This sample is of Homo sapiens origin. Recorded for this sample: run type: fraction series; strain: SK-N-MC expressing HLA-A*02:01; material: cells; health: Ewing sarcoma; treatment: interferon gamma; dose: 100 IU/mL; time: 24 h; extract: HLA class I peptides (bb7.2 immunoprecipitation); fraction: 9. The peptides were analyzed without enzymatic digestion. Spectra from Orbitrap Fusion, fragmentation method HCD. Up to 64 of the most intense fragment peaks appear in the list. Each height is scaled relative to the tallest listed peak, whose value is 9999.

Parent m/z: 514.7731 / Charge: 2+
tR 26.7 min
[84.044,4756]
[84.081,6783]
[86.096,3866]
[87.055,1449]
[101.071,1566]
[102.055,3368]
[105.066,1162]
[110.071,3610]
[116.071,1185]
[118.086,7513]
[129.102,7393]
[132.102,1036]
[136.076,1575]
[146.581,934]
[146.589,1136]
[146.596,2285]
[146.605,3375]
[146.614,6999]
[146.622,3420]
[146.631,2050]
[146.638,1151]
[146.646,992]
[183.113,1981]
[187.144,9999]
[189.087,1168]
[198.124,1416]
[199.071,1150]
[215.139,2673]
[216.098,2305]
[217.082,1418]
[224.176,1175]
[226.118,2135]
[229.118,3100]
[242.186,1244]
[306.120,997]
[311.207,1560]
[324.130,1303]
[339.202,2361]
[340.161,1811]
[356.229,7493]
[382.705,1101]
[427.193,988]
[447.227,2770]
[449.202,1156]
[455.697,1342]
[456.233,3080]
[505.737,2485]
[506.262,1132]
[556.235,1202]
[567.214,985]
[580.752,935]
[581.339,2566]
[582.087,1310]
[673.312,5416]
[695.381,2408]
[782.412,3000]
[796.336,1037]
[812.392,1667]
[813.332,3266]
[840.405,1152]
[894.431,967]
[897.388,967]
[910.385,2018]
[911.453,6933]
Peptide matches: {"KLNPQNSEV": 0.99}
PTMs: none
Calculated monoisotopic mass: 1027.5298 Da
Matched intensity: 48%
Bond coverage: 6 of 8
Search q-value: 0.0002
Organism: Homo sapiens
Fragment matches:
[84.044,4756] [imm E-H2O]
[84.081,6783] [imm K-NH3]
[86.096,3866] [imm L/I]
[87.055,1449] [imm N]
[101.071,1566] [imm Q]
[102.055,3368] [imm E]
[105.066,1162] [unknown]
[110.071,3610] [unknown]
[116.071,1185] [unknown]
[118.086,7513] [y1]
[129.102,7393] [unknown]
[132.102,1036] [unknown]
[136.076,1575] [unknown]
[146.581,934] [unknown]
[146.589,1136] [unknown]
[146.596,2285] [unknown]
[146.605,3375] [unknown]
[146.614,6999] [unknown]
[146.622,3420] [unknown]
[146.631,2050] [unknown]
[146.638,1151] [unknown]
[146.646,992] [unknown]
[183.113,1981] [unknown]
[187.144,9999] [unknown]
[189.087,1168] [unknown]
[198.124,1416] [unknown]
[199.071,1150] [unknown]
[215.139,2673] [unknown]
[216.098,2305] [unknown]
[217.082,1418] [unknown]
[224.176,1175] [b2-H2O]
[226.118,2135] [unknown]
[229.118,3100] [y2-H2O]
[242.186,1244] [b2]
[306.120,997] [unknown]
[311.207,1560] [unknown]
[324.130,1303] [unknown]
[339.202,2361] [b3-NH3]
[340.161,1811] [int. NPQ]
[356.229,7493] [b3]
[382.705,1101] [b7-H2O++]
[427.193,988] [int. PQNS]
[447.227,2770] [b8-H2O++]
[449.202,1156] [unknown]
[455.697,1342] [unknown]
[456.233,3080] [b8++]
[505.737,2485] [unknown]
[506.262,1132] [precursor-NH3++]
[556.235,1202] [int. PQNSE]
[567.214,985] [unknown]
[580.752,935] [unknown]
[581.339,2566] [b5]
[582.087,1310] [unknown]
[673.312,5416] [y6]
[695.381,2408] [b6]
[782.412,3000] [b7]
[796.336,1037] [unknown]
[812.392,1667] [unknown]
[813.332,3266] [unknown]
[840.405,1152] [unknown]
[894.431,967] [b8-NH3]
[897.388,967] [unknown]
[910.385,2018] [unknown]
[911.453,6933] [b8]